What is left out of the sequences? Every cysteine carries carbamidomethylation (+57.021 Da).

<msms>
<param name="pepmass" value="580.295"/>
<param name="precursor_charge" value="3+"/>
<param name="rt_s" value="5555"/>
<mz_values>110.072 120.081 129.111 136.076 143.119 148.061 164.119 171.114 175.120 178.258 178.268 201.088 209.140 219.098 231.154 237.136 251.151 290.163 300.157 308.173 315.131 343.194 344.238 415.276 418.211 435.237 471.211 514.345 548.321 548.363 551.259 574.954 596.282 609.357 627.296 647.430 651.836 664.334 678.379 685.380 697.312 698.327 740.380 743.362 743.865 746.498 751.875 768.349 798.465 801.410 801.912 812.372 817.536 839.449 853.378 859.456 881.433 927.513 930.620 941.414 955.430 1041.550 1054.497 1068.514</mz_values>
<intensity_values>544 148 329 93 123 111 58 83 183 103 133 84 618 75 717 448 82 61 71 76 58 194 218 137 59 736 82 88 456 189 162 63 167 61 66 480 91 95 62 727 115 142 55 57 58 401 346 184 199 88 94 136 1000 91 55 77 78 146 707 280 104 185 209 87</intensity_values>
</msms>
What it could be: {"HVAENFNEIHLPYR": "99%"}
Modifications: none
Bonds covered: 12 of 13
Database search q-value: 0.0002
Taxon: Rhizobium etli
Observed mass: 1737.863 Da
Order not fixed by the main ion series: P12-Y13
Peak identities:
ion	m/z
Imm-H	110.072
Imm-F	120.081
Imm-Y	136.076
internal VA-CO	143.119
internal VA	171.114
y1	175.120
internal AE	201.088
a2	209.140
b2	237.136
internal IH	251.151
b3-H2O	290.163
internal VAE	300.157
b3	308.173
internal AEN	315.131
y5++	343.194
y3-NH3	418.211
y3	435.237
b8++	471.211
y4	548.321
b5	551.259
b10++	596.282
y10++	651.836
y5	685.380
b6	698.327
y12-NH3++	743.362
y12-NH3++ isotope	743.865
y12++	751.875
y6	798.465
y13++	801.410
y13++ isotope	801.912
b7	812.372
y7	927.513
b8	941.414
y8	1041.550
b9	1054.497

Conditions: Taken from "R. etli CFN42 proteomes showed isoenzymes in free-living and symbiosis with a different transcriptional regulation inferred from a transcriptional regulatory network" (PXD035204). The sample was prepared from Rhizobium etli CFN 42. The sample: strain: CFN42; material: bacteroids from root nodules; setting: symbiosis with Phaseolus vulgaris; time: 18 days post-inoculation. Peptides were produced with trypsin as the protease. Instrument = LTQ; fragmentation = HCD.